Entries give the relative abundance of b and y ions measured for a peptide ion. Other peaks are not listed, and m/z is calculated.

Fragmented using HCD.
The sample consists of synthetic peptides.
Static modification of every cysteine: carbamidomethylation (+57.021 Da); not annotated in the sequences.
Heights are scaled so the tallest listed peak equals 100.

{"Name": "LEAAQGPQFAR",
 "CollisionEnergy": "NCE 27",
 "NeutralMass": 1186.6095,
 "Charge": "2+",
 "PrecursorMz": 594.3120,
 "mz": [175.119, 243.134, 246.156, 309.672, 314.171, 338.182, 385.208, 393.224, 402.212, 437.730, 473.249, 513.267, 521.283, 537.770, 570.288, 618.336, 675.357, 795.400, 803.416, 874.453, 942.468, 945.490, 1013.505, 1074.533],
 "abundance": [6, 62, 7, 1, 39, 1, 14, 11, 11, 4, 7, 7, 2, 2, 3, 31, 100, 1, 52, 35, 1, 69, 1, 6],
 "label": ["y1", "b2", "y2", "y5(2+)", "b3", "y6(2+)", "b4", "y3", "y7(2+)", "y8(2+)", "y9(2+)", "b5", "y4", "y10(2+)", "b6", "y5", "y6", "b8", "y7", "y8", "b9", "y9", "b10", "y10"]}

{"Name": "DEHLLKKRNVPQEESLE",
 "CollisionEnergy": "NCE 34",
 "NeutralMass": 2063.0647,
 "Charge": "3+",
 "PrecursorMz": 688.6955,
 "mz": [148.060, 245.077, 261.145, 382.136, 495.220, 567.823, 608.304, 617.357, 665.883, 729.912, 794.434, 858.955, 902.471, 959.013, 1233.706],
 "abundance": [100, 7, 33, 61, 26, 7, 15, 19, 6, 22, 26, 28, 55, 12, 8],
 "label": ["y1", "b2", "y2", "b3", "b4", "b9(2+)", "b5", "b10(2+)", "b11(2+)", "b12(2+)", "b13(2+)", "b14(2+)", "b15(2+)", "b16(2+)", "b10"]}

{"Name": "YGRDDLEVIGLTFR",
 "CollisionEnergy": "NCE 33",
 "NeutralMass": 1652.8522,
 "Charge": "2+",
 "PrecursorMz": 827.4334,
 "mz": [175.119, 221.092, 322.187, 377.193, 423.235, 474.725, 492.220, 536.319, 559.777, 593.341, 607.247, 666.843, 706.425, 717.391, 720.331, 745.902, 805.493, 849.374, 934.536, 948.442, 1047.620, 1061.526, 1118.548, 1162.647, 1231.632, 1277.674, 1332.679, 1479.748],
 "abundance": [65, 7, 14, 19, 13, 4, 31, 6, 4, 45, 100, 4, 40, 6, 5, 5, 45, 41, 29, 29, 87, 23, 26, 27, 15, 28, 6, 11],
 "label": ["y1", "b2", "y2", "b3", "y3", "b8(2+)", "b4", "y4", "b10(2+)", "y5", "b5", "b12(2+)", "y6", "y12(2+)", "b6", "y13(2+)", "y7", "b7", "y8", "b8", "y9", "b9", "b10", "y10", "b11", "y11", "b12", "b13"]}

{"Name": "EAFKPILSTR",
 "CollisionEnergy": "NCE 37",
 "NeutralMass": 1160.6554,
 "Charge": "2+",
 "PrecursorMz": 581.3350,
 "mz": [175.119, 201.087, 276.167, 343.713, 348.155, 363.199, 476.283, 589.367, 686.420, 814.515, 961.583],
 "abundance": [27, 10, 13, 4, 2, 4, 7, 6, 100, 10, 5],
 "label": ["y1", "b2", "y2", "y6(2+)", "b3", "y3", "y4", "y5", "y6", "y7", "y8"]}

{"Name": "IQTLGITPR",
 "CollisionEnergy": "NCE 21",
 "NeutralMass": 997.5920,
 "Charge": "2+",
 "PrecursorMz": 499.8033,
 "mz": [175.119, 242.150, 272.166, 272.172, 343.198, 373.219, 379.232, 443.261, 456.282, 486.303, 513.303, 543.325, 626.387, 656.409, 727.435, 757.457, 885.515],
 "abundance": [1, 59, 6, 6, 18, 15, 2, 8, 7, 7, 3, 42, 4, 21, 1, 100, 3],
 "label": ["y1", "b2", "y5(2+)", "y2", "b3", "y3", "y7(2+)", "y8(2+)", "b4", "y4", "b5", "y5", "b6", "y6", "b7", "y7", "y8"]}

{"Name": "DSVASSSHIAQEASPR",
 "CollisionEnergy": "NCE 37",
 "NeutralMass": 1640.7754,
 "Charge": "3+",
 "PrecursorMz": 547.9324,
 "mz": [175.119, 203.066, 272.172, 302.135, 359.204, 373.172, 430.241, 504.765, 548.281, 559.283, 591.797, 635.313, 670.831, 687.342, 720.365, 758.379, 871.463, 1008.522, 1095.554, 1182.586],
 "abundance": [7, 21, 8, 9, 10, 1, 21, 19, 10, 16, 6, 17, 31, 24, 5, 100, 57, 10, 5, 1],
 "label": ["y1", "b2", "y2", "b3", "y3", "b4", "y4", "y9(2+)", "y10(2+)", "y5", "y11(2+)", "y12(2+)", "y13(2+)", "y6", "y14(2+)", "y7", "y8", "y9", "y10", "y11"]}

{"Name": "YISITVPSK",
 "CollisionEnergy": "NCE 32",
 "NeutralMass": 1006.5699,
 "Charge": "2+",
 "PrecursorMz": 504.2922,
 "mz": [147.113, 234.145, 277.155, 331.198, 364.187, 422.761, 430.266, 531.314, 644.398, 731.430, 774.440, 844.514],
 "abundance": [7, 5, 24, 100, 10, 1, 7, 21, 9, 82, 1, 7],
 "label": ["y1", "y2", "b2", "y3", "b3", "y8(2+)", "y4", "y5", "y6", "y7", "b7", "y8"]}

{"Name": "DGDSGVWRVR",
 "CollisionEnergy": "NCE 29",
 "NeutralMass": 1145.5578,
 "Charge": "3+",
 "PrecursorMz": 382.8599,
 "mz": [173.056, 175.119, 274.187, 308.688, 358.222, 386.732, 430.248, 487.762, 516.273, 616.368],
 "abundance": [13, 25, 7, 15, 11, 31, 100, 32, 23, 2],
 "label": ["b2", "y1", "y2", "y4(2+)", "y5(2+)", "y6(2+)", "y7(2+)", "y8(2+)", "y9(2+)", "y4"]}

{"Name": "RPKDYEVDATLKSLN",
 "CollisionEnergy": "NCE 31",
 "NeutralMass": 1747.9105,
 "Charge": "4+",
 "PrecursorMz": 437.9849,
 "mz": [133.061, 246.145, 254.161, 330.677, 382.256, 395.198, 431.237, 444.732, 461.272, 497.283, 501.932, 502.246, 537.764, 574.356, 588.288, 644.830, 660.346, 675.404, 752.394, 789.389, 888.457, 1003.484, 1074.521],
 "abundance": [100, 9, 16, 7, 8, 23, 12, 22, 48, 16, 8, 66, 12, 37, 11, 6, 7, 7, 7, 20, 8, 5, 5],
 "label": ["y1", "y2", "b2", "b5(2+)", "b3", "b6(2+)", "y8(2+)", "b7(2+)", "y4", "b4", "b13(3+)", "b8(2+)", "b9(2+)", "y5", "b10(2+)", "b11(2+)", "b5", "y6", "b13(2+)", "b6", "b7", "b8", "b9"]}

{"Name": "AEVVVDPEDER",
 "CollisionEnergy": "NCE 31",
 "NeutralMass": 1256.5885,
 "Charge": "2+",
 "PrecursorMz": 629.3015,
 "mz": [175.119, 201.087, 300.155, 304.162, 399.224, 430.193, 498.292, 529.262, 645.284, 760.311, 859.379, 958.448, 1057.516],
 "abundance": [8, 75, 81, 15, 43, 5, 4, 3, 100, 64, 91, 51, 18],
 "label": ["y1", "b2", "b3", "y2", "b4", "y7(2+)", "b5", "y9(2+)", "y5", "y6", "y7", "y8", "y9"]}

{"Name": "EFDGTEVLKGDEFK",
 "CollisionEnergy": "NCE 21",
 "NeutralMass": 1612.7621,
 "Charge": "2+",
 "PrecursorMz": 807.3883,
 "mz": [147.113, 294.181, 423.224, 595.272, 611.819, 669.333, 723.367, 742.867, 778.325, 836.451, 891.409, 935.520, 1064.562, 1191.553, 1320.595, 1337.658],
 "abundance": [16, 59, 14, 54, 100, 30, 16, 14, 18, 19, 30, 15, 11, 34, 48, 15],
 "label": ["y1", "y2", "y3", "y5", "y11(2+)", "y12(2+)", "y6", "y13(2+)", "b7", "y7", "b8", "y8", "y9", "b11", "b12", "y12"]}